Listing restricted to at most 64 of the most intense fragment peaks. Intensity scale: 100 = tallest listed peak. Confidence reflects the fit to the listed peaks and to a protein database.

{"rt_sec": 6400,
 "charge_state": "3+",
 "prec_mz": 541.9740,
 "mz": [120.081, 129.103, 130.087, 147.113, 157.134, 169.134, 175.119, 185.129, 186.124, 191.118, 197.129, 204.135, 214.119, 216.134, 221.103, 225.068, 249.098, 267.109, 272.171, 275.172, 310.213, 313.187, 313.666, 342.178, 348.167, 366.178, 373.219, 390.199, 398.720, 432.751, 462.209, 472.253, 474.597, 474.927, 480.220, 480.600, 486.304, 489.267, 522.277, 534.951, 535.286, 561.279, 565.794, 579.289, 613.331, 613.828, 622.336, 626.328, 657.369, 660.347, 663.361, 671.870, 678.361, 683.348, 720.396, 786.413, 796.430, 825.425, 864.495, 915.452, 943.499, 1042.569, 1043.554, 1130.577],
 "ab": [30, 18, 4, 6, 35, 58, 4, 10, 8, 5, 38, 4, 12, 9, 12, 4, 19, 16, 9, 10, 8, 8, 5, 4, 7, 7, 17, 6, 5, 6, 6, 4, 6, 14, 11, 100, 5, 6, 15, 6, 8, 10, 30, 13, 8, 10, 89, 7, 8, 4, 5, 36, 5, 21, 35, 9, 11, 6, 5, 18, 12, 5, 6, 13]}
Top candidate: ALPVISKEENGITPR
Estimated probability: 99%
PTMs: none; Error: +0.6 ppm; Cleavages seen: 12 of 14; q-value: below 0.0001
Matched peaks: y1 175.119; y2 272.171; y3 373.219; y4 486.304; y6 657.369; y7 786.413; y8 915.452; y9 1043.554; y9²⁺ 522.277; y10 1130.577; y10²⁺ 565.794; y11²⁺ 622.336; y12²⁺ 671.870; y13²⁺ 720.396; y13³⁺ 480.600; b2 185.129; y11-H2O²⁺ 613.331; y11-NH3²⁺ 613.828; y12-NH3²⁺ 663.361; a2 157.134; internal LPV 310.213

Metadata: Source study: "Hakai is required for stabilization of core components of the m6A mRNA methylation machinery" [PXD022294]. Sample origin: Drosophila melanogaster. Experimental condition: strain: S2R+; material: cells; genotype: control knockdown (lacZ dsRNA). The digesting enzyme was trypsin. Instrument: Q Exactive Plus (fragmentation by HCD).